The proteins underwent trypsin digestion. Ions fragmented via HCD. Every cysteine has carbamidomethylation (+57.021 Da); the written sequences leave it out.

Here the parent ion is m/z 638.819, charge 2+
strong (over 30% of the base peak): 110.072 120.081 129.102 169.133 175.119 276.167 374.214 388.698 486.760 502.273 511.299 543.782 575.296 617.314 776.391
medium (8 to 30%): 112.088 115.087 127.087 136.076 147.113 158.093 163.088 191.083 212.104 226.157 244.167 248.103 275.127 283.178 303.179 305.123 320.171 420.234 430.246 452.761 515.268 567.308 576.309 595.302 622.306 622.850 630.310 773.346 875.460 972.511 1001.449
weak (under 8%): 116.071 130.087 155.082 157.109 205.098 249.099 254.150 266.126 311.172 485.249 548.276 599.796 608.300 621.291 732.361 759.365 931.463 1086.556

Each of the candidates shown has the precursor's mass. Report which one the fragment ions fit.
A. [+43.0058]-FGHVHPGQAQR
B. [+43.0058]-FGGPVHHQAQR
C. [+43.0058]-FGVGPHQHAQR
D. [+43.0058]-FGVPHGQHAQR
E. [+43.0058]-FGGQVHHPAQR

B, sequence [+43.0058]-FGGPVHHQAQR. Counting the matched b and y ions gives 10 for A, 16 for B, 11 for C, 9 for D and 11 for E.

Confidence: 0.99
Matched peaks:
mz,ion
776.391,y(6)
110.072,imm H
175.119,y(1)
502.273,y(4)
388.698,y(6) 2+
543.782,y(10) 2+
120.081,imm F
486.760,y(8) 2+
374.214,y(3)
515.268,y(9) 2+
305.123,b(3)
875.460,y(7)
248.103,b(2)
630.310,parent-NH3 2+
163.088,a(1)
972.511,y(8)
112.088,imm R-NH3
320.171,y(5) 2+
212.104,int(GGP)
275.127,int(HH)
158.093,y(1)-NH3
127.087,int(GP-CO)
303.179,y(2)
622.306,y(5)-NH3
191.083,b(1)
155.082,int(GP)
157.109,y(1)-H2O
1086.556,y(10)
485.249,y(4)-NH3
266.126,int(HQ)
254.150,int(GPV)
759.365,y(6)-NH3
311.172,int(GGPV)